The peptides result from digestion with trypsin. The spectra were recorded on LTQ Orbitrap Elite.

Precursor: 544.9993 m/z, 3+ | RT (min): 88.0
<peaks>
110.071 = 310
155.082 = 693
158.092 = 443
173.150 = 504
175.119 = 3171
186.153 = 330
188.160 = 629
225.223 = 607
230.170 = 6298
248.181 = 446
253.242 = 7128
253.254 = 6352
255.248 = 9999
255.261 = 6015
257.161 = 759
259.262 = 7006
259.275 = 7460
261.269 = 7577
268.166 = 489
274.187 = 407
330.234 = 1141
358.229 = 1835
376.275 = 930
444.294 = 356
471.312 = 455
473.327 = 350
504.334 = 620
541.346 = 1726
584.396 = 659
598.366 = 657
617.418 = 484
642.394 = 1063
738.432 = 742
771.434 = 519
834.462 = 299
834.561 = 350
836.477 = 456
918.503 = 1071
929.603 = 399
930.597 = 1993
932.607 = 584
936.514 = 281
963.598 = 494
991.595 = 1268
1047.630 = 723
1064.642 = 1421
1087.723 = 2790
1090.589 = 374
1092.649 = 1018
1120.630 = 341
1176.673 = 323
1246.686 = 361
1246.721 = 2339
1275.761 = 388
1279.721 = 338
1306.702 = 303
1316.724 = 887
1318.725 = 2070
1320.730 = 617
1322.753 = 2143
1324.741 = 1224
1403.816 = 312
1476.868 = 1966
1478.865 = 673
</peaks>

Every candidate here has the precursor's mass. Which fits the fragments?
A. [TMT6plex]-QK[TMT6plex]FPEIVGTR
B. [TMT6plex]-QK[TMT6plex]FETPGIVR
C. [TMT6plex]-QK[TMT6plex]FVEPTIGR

Answer B: [TMT6plex]-QK[TMT6plex]FETPGIVR.

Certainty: very high, 99%
Interpreted peaks: 158.092 is y1-17, 175.119 is y1, 230.170 is whole tag, 257.161 is y2-17, 274.187 is y2, 330.234 is a1, 358.229 is b1, 444.294 is y4, 541.346 is y5, 642.394 is y6, 771.434 is y7, 834.561 is a3, 918.503 is y8, 963.598 is a4, 991.595 is b4, 1092.649 is b5, 1246.721 is b7, 1275.761 is y9